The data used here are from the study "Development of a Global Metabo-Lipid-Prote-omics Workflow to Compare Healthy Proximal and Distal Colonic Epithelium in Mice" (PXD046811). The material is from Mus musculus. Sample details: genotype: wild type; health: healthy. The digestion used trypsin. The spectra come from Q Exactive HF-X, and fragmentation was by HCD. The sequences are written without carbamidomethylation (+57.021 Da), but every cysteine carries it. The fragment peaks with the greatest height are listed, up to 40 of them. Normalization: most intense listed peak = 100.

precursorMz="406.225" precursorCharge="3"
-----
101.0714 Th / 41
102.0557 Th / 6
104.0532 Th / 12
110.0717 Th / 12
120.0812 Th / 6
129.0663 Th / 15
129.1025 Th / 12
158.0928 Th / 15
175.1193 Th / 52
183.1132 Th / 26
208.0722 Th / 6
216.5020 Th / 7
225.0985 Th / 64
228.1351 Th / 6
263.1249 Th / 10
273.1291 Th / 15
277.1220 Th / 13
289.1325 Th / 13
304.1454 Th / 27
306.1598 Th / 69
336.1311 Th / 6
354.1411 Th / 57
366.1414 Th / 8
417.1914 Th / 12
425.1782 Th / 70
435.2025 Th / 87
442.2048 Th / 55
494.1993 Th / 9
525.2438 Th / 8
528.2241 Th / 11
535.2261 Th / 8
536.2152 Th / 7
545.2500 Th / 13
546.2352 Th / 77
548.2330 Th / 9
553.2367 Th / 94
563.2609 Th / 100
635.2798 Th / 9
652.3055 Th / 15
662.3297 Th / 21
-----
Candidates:
1. IASNQSVDVRK, 60%
2. QDQAARKIMR, 10%
Different peptides fit this precursor.
Identified fragments for the leading candidate:
129.1025 → y_1-H2O
101.0714 → immonium Q
Probably mixed in: SHEAQVQEMR [z=3] - y_1 175.1193, b_2 225.0985, y_2 306.1598, b_3 354.1411, b_4 425.1782, y_3 435.2025, b_5 553.2367, y_4 563.2609, b_6 652.3055, y_5 662.3297